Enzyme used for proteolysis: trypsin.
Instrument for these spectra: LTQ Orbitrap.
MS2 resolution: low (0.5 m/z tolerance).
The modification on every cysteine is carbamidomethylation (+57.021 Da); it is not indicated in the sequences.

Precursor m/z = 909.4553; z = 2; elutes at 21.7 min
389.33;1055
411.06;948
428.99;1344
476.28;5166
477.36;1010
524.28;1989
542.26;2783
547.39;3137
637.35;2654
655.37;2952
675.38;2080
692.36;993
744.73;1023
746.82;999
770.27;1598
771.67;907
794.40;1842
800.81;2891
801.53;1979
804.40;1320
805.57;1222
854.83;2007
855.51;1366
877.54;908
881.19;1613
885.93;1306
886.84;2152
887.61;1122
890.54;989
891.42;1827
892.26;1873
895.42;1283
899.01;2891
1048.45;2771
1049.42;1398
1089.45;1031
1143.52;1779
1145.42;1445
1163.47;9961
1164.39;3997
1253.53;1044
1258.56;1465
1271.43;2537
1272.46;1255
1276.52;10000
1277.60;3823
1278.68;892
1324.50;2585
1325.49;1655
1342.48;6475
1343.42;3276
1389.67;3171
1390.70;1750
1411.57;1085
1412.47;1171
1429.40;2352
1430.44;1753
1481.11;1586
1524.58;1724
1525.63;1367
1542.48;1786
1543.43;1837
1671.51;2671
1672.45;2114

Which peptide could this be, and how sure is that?
SLDIILDEDEQASLEK
Match confidence: 0.99

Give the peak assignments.
389.33 -> y3, 411.06 -> b4-18, 428.99 -> b4, 476.28 -> y4, 477.36 -> y4 isotope, 524.28 -> b5-18, 542.26 -> b5, 547.39 -> y5, 637.35 -> b6-18, 655.37 -> b6, 675.38 -> y6, 770.27 -> b7, 804.40 -> y7, 1048.45 -> y9, 1049.42 -> y9 isotope, 1143.52 -> b10, 1145.42 -> y10-18, 1163.47 -> y10, 1164.39 -> y10 isotope, 1253.53 -> b11-18, 1258.56 -> y11-18, 1271.43 -> b11, 1272.46 -> b11 isotope, 1276.52 -> y11, 1277.60 -> y11 isotope, 1324.50 -> b12-18, 1325.49 -> b12-18 isotope, 1342.48 -> b12, 1343.42 -> b12 isotope, 1389.67 -> y12, 1390.70 -> y12 isotope, 1411.57 -> b13-18, 1524.58 -> b14-18, 1525.63 -> b14-18 isotope